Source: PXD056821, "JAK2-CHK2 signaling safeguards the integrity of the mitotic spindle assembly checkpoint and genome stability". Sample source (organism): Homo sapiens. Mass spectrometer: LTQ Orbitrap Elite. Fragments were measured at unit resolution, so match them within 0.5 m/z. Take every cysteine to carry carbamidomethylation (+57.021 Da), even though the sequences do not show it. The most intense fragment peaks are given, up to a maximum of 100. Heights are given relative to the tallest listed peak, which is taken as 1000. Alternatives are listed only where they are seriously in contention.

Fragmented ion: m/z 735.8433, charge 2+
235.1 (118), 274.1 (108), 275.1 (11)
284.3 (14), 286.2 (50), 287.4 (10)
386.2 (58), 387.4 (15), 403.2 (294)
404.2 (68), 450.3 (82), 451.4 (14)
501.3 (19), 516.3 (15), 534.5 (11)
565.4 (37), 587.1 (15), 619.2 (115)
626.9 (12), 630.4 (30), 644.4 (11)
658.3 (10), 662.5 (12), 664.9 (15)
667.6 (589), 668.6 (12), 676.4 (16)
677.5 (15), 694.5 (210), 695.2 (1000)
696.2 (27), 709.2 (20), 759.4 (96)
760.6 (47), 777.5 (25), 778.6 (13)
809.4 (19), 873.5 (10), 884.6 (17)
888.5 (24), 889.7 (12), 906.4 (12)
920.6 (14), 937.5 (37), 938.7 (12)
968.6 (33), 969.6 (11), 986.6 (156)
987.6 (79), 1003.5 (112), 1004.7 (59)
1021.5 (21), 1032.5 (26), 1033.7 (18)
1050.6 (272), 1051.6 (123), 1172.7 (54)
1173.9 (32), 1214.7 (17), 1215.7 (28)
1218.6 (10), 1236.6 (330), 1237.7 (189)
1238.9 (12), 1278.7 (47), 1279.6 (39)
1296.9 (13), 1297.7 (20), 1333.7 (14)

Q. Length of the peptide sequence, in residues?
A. Peptide length = 11 residues.

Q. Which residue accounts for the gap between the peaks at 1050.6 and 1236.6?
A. A difference of 186.0 is observed; it matches tryptophan (W), residue mass 186.1.

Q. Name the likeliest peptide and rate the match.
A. HPWLQDEDM(ox)KR
Confidence in the match: 0.99
Alternatives: n/a

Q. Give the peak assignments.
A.
- b2, 235.1
- y2-NH3, 286.2
- b3-H2O, 403.2
- y3, 450.3
- y3 isotope, 451.4
- y4, 565.4
- y9^2+, 619.2
- y10^2+, 667.6
- y5, 694.5
- b6-H2O, 759.4
- b6, 777.5
- b6 isotope, 778.6
- b7-H2O, 888.5
- b7-H2O isotope, 889.7
- b7, 906.4
- y7, 937.5
- b8-H2O, 1003.5
- b8-H2O isotope, 1004.7
- b8, 1021.5
- y8-H2O, 1032.5
- y8, 1050.6
- y8 isotope, 1051.6
- y9, 1236.6
- y9 isotope, 1237.7
- b10-H2O, 1278.7

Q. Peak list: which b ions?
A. b2, b6, b7 and b8.

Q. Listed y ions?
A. y3, y4, y5, y7, y8, y9 and y10.